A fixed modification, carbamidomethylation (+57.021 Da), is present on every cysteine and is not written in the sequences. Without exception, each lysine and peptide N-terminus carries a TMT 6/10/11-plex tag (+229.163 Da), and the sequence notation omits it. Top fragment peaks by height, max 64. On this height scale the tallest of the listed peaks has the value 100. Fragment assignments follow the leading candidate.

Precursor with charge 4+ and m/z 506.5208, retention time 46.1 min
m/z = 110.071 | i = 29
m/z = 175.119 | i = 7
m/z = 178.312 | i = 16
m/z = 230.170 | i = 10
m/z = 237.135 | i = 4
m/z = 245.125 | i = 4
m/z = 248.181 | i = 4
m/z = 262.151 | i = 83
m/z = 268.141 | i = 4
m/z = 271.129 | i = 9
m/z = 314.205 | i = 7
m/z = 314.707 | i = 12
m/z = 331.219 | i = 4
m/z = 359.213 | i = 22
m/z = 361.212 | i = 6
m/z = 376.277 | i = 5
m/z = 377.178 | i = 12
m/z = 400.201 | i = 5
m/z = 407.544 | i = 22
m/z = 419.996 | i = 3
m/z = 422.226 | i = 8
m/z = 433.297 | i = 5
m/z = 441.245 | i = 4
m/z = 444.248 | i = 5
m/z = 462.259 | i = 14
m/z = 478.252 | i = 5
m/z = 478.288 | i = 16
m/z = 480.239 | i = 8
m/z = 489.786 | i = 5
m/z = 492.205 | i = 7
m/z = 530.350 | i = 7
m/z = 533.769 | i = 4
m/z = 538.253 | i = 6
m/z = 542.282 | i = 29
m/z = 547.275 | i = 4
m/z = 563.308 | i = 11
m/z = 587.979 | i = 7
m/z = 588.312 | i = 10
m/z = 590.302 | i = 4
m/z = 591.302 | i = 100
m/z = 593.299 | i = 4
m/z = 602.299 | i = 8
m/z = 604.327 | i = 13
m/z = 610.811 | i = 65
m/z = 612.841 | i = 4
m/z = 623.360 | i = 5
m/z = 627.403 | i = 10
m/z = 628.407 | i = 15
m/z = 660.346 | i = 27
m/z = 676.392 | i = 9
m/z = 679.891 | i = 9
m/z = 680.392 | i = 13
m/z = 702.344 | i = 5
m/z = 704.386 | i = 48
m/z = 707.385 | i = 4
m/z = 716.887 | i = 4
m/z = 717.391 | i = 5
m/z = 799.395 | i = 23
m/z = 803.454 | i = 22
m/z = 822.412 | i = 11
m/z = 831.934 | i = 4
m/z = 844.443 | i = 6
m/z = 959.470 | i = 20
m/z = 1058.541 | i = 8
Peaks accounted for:
175.119: y1 +R
262.151: y2 +S
377.178: y3 +D
492.205: y4 +D
702.344: y6 +PI
799.395: y7 +P
400.201: y7^2
478.252: y8^2 +R
542.282: y9^2 +Q
610.811: y10^2 +H
407.544: y10^3
660.346: y11^2 +V
716.887: y12^2 +I
831.934: y14^2 +TE
361.212: b1 +M
462.259: b2 +T
591.302: b3 +E
704.386: b4 +I
803.454: b5 +V
612.841: b8^2 +HQR
441.245: b9^3 +P
587.979: b13^3
245.125: y2-NH3
533.769: y9-NH3^2
602.299: y10-NH3^2
444.248: b2-H2O
604.327: b8-NH3^2
563.308: a3
676.392: a4
237.135: internal VH
422.226: internal HQR
538.253: internal PPIDD
110.071: immonium H
230.170: intact tag
588.312: b13^3 isotope
717.391: y12^2 isotope
Interpretation: MTEIVHQRPPIDDSR [99%]
Modifications: only the fixed ones; Molecular formula: C83[13C]4H144N25[15N]O27S; Precursor mass error: +1.1 ppm; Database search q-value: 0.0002; Measured neutral mass: 2022.054 Da; Order not fixed by the main ion series: P10-I11

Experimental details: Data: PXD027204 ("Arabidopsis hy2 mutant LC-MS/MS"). Taxon: Arabidopsis thaliana. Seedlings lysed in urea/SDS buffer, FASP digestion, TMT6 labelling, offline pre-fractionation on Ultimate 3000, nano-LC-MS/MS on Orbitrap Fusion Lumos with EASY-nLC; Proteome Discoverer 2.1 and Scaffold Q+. Sample details: strain: Col-4; material: seedlings; genotype: wild type; medium: half-strength Murashige and Skoog, 1% sucrose, agar; fraction: 5. The digestion used trypsin. Which instrument and fragmentation? Orbitrap Fusion Lumos and HCD.